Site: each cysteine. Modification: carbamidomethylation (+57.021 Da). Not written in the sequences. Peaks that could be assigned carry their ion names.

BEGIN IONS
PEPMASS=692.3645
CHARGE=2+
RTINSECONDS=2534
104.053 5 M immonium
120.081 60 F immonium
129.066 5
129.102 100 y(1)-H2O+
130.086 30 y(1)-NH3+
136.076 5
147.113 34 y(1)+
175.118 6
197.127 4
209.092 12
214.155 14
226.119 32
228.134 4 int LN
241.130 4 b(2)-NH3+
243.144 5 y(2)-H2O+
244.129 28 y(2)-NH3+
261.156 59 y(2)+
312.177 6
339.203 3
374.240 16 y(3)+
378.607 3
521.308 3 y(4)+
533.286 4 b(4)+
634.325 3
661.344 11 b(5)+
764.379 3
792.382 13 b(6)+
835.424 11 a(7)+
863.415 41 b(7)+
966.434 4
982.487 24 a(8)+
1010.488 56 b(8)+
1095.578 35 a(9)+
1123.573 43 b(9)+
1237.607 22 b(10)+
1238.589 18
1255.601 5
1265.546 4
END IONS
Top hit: TRFQQMAFLNK 99%
PTMs: none
Elemental formula: C62H98N18O16S
Monoisotopic mass: 1382.7129 Da
Backbone bonds with an ion: 7 of 10
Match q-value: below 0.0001
Precursor neutral mass: 1382.714 Da

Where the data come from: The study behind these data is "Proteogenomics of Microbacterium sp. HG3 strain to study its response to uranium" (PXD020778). Material from Microbacterium sp. was analysed. Sample conditions: strain: HG3. For digestion, trypsin was used. Instrument = Q Exactive HF.